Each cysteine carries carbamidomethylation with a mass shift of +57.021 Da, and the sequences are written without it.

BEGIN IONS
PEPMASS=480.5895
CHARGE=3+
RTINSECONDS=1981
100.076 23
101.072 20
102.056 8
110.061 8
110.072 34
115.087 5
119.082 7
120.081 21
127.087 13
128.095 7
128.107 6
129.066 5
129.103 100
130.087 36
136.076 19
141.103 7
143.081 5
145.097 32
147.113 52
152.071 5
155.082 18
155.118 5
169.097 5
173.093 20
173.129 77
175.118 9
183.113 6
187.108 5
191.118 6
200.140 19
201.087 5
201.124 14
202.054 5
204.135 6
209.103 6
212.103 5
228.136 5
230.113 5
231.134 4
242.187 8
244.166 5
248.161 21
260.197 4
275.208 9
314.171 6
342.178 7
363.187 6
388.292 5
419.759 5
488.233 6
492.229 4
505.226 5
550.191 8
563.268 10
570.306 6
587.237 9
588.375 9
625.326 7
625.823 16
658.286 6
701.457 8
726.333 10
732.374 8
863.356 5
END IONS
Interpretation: ATQDDAHLAELKK
Match confidence: very high
Formula: C61H102N18O22; Calculated mass: 1438.7416 Da; Matched intensity: 47%; Bonds covered: 8 of 12; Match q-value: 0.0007; From protein: Small ribosomal subunit protein uS19 (rps-15, Q9XVP0); Location: 2-14
Fragment ions:
m/z 101.072: immonium Q
m/z 102.056: immonium E
m/z 110.072: immonium H
m/z 129.103: y1-H2O
m/z 130.087: y1-NH3
m/z 145.097: a2
m/z 147.113: y1
m/z 155.082: b2-H2O
m/z 173.093: b2
m/z 275.208: y2
m/z 314.171: int(LAE)
m/z 388.292: y3
m/z 419.759: y7(2+)
m/z 570.306: y10(2+)
m/z 588.375: y5
m/z 625.326: y11-H2O(2+)
m/z 625.823: y11-NH3(2+)
m/z 701.457: y6

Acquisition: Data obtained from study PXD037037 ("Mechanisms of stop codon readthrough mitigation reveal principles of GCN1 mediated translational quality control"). The study covers Caenorhabditis elegans and Homo sapiens. The enzyme used for digestion was trypsin. The measurements used Q Exactive HF as the mass spectrometer and HCD for fragmentation.